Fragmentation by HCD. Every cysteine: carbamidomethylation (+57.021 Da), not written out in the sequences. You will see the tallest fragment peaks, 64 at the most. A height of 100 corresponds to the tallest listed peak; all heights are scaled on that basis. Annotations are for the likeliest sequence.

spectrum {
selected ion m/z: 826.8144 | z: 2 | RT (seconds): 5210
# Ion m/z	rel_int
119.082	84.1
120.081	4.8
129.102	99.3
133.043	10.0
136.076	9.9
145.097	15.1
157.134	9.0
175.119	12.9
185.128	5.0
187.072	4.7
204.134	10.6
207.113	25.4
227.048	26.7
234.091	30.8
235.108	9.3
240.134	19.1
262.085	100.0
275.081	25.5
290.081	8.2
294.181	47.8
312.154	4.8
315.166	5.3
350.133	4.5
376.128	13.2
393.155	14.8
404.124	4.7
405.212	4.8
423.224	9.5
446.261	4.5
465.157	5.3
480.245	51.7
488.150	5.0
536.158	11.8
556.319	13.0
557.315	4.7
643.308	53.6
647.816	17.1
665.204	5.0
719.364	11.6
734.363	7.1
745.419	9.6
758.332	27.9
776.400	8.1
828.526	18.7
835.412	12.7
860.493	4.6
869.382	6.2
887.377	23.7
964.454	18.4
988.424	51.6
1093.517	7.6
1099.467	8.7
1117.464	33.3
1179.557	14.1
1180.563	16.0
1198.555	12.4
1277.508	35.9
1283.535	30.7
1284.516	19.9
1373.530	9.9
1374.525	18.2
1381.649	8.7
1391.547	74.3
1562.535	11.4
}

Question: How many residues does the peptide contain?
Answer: It has 13 residues.

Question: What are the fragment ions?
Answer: y2 +KF (294.181), y3 +E (423.224), y4 +G (480.245), y5 +Y (643.308), y6 +D (758.332), y7 +E (887.377), y8 +T (988.424), y9 +E (1117.464), y10 +C (1277.508), y11 +N (1391.547), b2 +TC (262.085), b3 +N (376.128), b4 +C (536.158), b5 +E (665.204), y3-H2O (405.212), y11-H2O (1373.530), y11-NH3 (1374.525), a2 (234.091), GE internal (187.072), CN internal (275.081), CE internal (290.081), GEK internal (315.166), YGE internal (350.133), NCE internal (404.124), F immonium (120.081), C(cam) immonium (133.043), Y immonium (136.076)

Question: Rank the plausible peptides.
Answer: TCNCETEDYGEKF 0.99